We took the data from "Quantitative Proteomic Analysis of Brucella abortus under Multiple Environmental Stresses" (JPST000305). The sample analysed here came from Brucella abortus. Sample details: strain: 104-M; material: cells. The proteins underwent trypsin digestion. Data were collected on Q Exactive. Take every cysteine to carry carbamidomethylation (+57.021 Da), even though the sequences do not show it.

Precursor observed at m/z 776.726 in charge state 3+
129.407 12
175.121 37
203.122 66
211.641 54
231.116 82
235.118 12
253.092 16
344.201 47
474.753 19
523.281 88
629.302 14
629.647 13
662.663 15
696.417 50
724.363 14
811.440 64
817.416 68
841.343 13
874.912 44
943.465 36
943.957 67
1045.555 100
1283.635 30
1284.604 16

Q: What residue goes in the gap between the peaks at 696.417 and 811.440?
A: The spacing of 115.023 matches aspartate (D), whose residue mass is 115.027.

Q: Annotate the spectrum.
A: 175.12 -> y1, 696.42 -> y6, 811.44 -> y7, 474.75 -> y8(2+), 1045.56 -> y9, 523.28 -> y9(2+), 817.42 -> y15(2+), 874.91 -> y16(2+), 943.47 -> y17(2+), 231.12 -> b2, 344.20 -> b3, 203.12 -> a2, 235.12 -> int PH, 253.09 -> int HD

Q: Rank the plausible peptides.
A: MVIVHDGPSFAEPHDATIVHR
Estimated confidence: 99%
Other possibilities: nothing close

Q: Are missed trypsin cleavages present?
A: Count: 0.

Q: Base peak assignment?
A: m/z 1045.555, ion y9, the last 9 residues (PHDATIVHR), charge 1+.

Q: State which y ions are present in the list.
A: y1, y6, y7, y8, y9, y15, y16 and y17.

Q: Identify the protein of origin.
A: Nitrous-oxide reductase (nosZ, Q576Z2), residues 480 to 500.